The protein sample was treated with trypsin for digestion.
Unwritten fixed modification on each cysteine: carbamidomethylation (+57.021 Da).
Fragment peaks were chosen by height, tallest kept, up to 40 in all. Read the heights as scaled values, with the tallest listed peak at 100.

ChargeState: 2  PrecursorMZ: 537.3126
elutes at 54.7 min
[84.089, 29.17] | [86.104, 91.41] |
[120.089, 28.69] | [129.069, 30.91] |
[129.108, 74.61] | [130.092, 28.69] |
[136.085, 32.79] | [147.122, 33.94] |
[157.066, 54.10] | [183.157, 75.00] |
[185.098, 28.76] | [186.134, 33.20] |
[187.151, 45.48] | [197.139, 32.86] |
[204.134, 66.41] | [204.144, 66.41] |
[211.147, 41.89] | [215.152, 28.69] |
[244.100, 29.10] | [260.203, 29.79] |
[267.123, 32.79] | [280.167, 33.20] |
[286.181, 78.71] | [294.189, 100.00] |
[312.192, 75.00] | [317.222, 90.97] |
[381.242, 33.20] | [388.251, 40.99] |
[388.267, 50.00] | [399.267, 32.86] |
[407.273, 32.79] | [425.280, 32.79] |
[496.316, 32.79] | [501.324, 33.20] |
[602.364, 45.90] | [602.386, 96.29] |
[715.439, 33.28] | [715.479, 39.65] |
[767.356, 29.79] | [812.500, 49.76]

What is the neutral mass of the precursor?
1072.611 Da [(m/z − 1.00728) × 2].

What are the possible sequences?
SSSPLTLALGK
How sure: 99%

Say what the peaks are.
602.386: y6 | 317.222: y3 | 312.192: int(PLT) | 204.134: y2 | 157.066: b2-H2O | 812.500: y8 | 388.251: y4 | 715.479: y7 | 501.324: y5 | 425.280: int(PLTL) | 496.316: int(PLTLA) | 244.100: b3-H2O

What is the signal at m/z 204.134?
The signal at m/z 204.134 is annotated y2: the last 2 residues (GK), charge 1+.

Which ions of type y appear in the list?
y2, y3, y4, y5, y6, y7 and y8.